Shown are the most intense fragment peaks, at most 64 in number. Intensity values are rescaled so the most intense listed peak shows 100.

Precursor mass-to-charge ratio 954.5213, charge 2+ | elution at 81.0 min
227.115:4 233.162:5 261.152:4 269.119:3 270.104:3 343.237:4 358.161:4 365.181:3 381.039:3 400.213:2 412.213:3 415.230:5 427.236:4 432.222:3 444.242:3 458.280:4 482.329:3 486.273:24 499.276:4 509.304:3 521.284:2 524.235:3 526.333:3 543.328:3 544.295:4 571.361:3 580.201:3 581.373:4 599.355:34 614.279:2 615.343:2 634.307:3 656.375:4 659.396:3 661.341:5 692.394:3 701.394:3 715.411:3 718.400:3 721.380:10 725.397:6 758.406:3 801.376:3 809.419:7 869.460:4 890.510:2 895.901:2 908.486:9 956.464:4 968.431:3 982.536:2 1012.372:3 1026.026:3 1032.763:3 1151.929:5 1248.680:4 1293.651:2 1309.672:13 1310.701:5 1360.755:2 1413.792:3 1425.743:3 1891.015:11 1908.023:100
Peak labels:
261.152	y2
809.419	y7
908.486	y8
1309.672	y13
486.273	b5
599.355	b6
656.375	b7
1413.792	b15
725.397	b8-H2O
869.460	b10-H2O
982.536	b11-H2O
458.280	a5
571.361	a6
1908.023	precursor
Proposed peptide: AGPLFIGSGSLVSNLFSNK, fairly high
Formula: C87H138N22O26; Explained intensity: 55%; Bond coverage: 7 of 18; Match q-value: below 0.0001; Neutral mass: 1907.028 Da; Stretches of unproven order: A1-F5, S8-L11, S13-L15, F16-S17, N18-K19

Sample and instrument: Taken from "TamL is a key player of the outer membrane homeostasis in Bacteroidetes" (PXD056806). The biological source of the sample is Flavobacterium johnsoniae. Conditions of this sample: medium: CYE medium. The digest was prepared with trypsin. Recorded on timsTOF Pro.